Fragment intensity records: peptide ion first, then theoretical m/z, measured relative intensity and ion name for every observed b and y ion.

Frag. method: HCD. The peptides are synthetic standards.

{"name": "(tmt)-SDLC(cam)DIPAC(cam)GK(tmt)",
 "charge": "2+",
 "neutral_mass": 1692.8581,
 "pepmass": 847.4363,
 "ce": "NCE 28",
 "ions": [[317.20, 7, "b1"], [376.28, 5, "y1"], [432.23, 37, "b2"], [433.30, 13, "y2"], [545.31, 11, "b3"], [593.33, 10, "y3"], [664.36, 4, "y4"], [705.34, 9, "b4"], [761.42, 98, "y5"], [820.37, 100, "b5"], [874.50, 55, "y6"], [933.45, 49, "b6"], [989.53, 6, "y7"], [1030.51, 2, "b7"], [1101.54, 4, "b8"], [1149.56, 7, "y8"], [1261.58, 3, "b9"], [1262.64, 11, "y9"], [1377.67, 2, "y10"]]}

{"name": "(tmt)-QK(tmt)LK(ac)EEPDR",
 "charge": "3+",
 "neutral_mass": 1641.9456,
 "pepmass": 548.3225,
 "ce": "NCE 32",
 "ions": [[175.12, 100, "y1"], [358.25, 7, "b2²⁺"], [387.20, 44, "y3"], [414.79, 7, "b3²⁺"], [499.84, 21, "b4²⁺"], [516.24, 11, "y4"], [564.36, 37, "b5²⁺"], [628.88, 64, "b6²⁺"], [643.37, 7, "y8²⁺"], [734.92, 75, "b8²⁺"], [815.39, 5, "y6"]]}

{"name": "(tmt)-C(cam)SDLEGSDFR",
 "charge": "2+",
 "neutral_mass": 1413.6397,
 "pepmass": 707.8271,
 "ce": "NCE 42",
 "ions": [[175.12, 27, "y1"], [322.19, 100, "y2"], [390.20, 9, "b1"], [477.23, 3, "b2"], [581.27, 6, "y5"], [592.26, 31, "b3"], [705.34, 7, "b4"], [823.39, 6, "y7"], [834.39, 4, "b5"], [891.41, 2, "b6"], [1025.45, 1, "y9"], [1093.47, 4, "b8"]]}

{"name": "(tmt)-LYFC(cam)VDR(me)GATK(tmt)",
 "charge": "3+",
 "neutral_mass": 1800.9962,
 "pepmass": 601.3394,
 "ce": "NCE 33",
 "ions": [[343.25, 27, "b1"], [376.28, 14, "y1"], [388.25, 100, "y5²⁺"], [445.77, 2, "y6²⁺"], [477.32, 18, "y2"], [495.30, 3, "y7²⁺"], [506.32, 16, "b2"], [548.36, 12, "y3"], [575.32, 8, "y8²⁺"], [599.32, 13, "b7²⁺"], [605.38, 53, "y4"], [627.83, 3, "b8²⁺"], [648.85, 17, "y9²⁺"], [653.39, 15, "b3"], [663.35, 3, "b9²⁺"], [713.87, 3, "b10²⁺"], [730.38, 38, "y10²⁺"], [813.42, 10, "b4"], [912.49, 5, "b5"], [1027.51, 23, "b6"]]}

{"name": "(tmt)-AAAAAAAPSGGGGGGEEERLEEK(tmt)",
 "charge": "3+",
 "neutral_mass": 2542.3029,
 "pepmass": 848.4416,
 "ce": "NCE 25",
 "ions": [[301.21, 15, "b1"], [372.24, 13, "b2"], [376.28, 14, "y1"], [443.28, 18, "b3"], [452.28, 18, "y5²⁺"], [514.32, 19, "b4"], [516.80, 21, "y6²⁺"], [581.32, 13, "y7²⁺"], [585.36, 24, "b5"], [656.39, 20, "b6"], [727.43, 57, "b7"], [747.45, 5, "y4"], [816.90, 7, "y14²⁺"], [898.94, 8, "b19²⁺"], [908.95, 100, "y16²⁺"], [944.47, 37, "y17²⁺"], [979.98, 35, "y18²⁺"], [1015.50, 31, "y19²⁺"], [1020.00, 16, "b21²⁺"], [1051.02, 27, "y20²⁺"], [1084.52, 16, "b22²⁺"], [1086.54, 20, "y21²⁺"], [1122.06, 23, "y22²⁺"]]}

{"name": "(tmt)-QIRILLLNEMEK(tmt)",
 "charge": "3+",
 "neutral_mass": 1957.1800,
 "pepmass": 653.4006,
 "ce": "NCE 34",
 "ions": [[314.21, 12, "b3²⁺"], [318.68, 2, "y3²⁺"], [358.23, 11, "b1"], [370.75, 7, "b4²⁺"], [376.28, 61, "y1"], [427.29, 20, "b5²⁺"], [471.31, 5, "b2"], [483.84, 38, "b6²⁺"], [496.77, 7, "y6²⁺"], [505.32, 57, "y2"], [540.38, 43, "b7²⁺"], [597.40, 41, "b8²⁺"], [636.36, 77, "y3"], [661.92, 100, "b9²⁺"], [727.44, 23, "b10²⁺"], [744.44, 4, "y10²⁺"], [765.40, 23, "y4"], [791.96, 16, "b11²⁺"], [800.99, 20, "y11²⁺"], [853.58, 4, "b5"], [879.44, 32, "y5"], [966.67, 9, "b6"], [992.53, 12, "y6"], [1079.75, 7, "b7"], [1105.61, 5, "y7"], [1193.79, 4, "b8"], [1322.84, 4, "b9"]]}

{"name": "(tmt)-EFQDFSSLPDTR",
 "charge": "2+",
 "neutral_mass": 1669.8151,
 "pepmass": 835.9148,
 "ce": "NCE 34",
 "ions": [[175.12, 8, "y1"], [276.17, 100, "y2"], [359.21, 12, "b1"], [488.25, 5, "y4"], [506.28, 5, "b2"], [601.33, 1, "y5"], [634.34, 5, "b3"], [749.37, 27, "b4"], [775.39, 1, "y7"], [896.44, 4, "b5"], [922.46, 16, "y8"], [983.47, 4, "b6"], [1037.49, 3, "y9"], [1070.50, 10, "b7"], [1165.55, 8, "y10"], [1183.58, 10, "b8"], [1312.62, 5, "y11"], [1395.66, 23, "b10"], [1496.71, 1, "b11"]]}

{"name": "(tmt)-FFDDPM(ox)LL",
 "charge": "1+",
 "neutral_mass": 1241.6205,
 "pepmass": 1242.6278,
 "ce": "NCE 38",
 "ions": [[245.19, 1, "y2"], [377.24, 42, "b1"], [489.27, 1, "y4"], [524.31, 14, "b2"], [639.33, 57, "b3"], [754.36, 100, "b4"], [851.41, 7, "b5"]]}

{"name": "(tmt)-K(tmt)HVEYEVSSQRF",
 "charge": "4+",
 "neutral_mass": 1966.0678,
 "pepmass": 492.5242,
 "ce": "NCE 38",
 "ions": [[166.09, 2, "y1"], [242.17, 2, "b2³⁺"], [275.19, 2, "b3³⁺"], [294.22, 4, "b1²⁺"], [318.20, 15, "b4³⁺"], [322.19, 4, "y2"], [362.75, 52, "b2²⁺"], [372.56, 4, "b5³⁺"], [412.28, 28, "b3²⁺"], [415.57, 3, "b6³⁺"], [450.25, 9, "y3"], [476.80, 100, "b4²⁺"], [537.28, 23, "y4"], [558.33, 37, "b5²⁺"], [587.43, 2, "b1"], [622.86, 56, "b6²⁺"], [624.31, 61, "y5"], [672.39, 3, "b7²⁺"], [723.38, 18, "y6"], [852.42, 4, "y7"], [1015.48, 1, "y8"]]}

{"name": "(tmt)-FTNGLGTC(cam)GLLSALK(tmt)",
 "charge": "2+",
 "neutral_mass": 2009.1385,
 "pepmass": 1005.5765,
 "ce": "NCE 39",
 "ions": [[376.28, 100, "y1"], [377.24, 56, "b1"], [478.29, 30, "b2"], [489.36, 45, "y2"], [560.40, 38, "y3"], [592.33, 31, "b3"], [647.43, 61, "y4"], [649.35, 49, "b4"], [760.51, 33, "y5"], [762.43, 36, "b5"], [819.46, 17, "b6"], [873.60, 7, "y6"], [920.50, 13, "b7"], [930.62, 17, "y7"], [1080.53, 8, "b8"], [1090.65, 14, "y8"], [1137.56, 20, "b9"], [1191.70, 8, "y9"], [1248.72, 22, "y10"], [1250.64, 21, "b10"], [1361.80, 4, "y11"], [1363.72, 11, "b11"], [1418.82, 7, "y12"], [1450.76, 8, "b12"], [1521.79, 5, "b13"], [1532.87, 3, "y13"], [1633.91, 4, "y14"], [1634.88, 6, "b14"]]}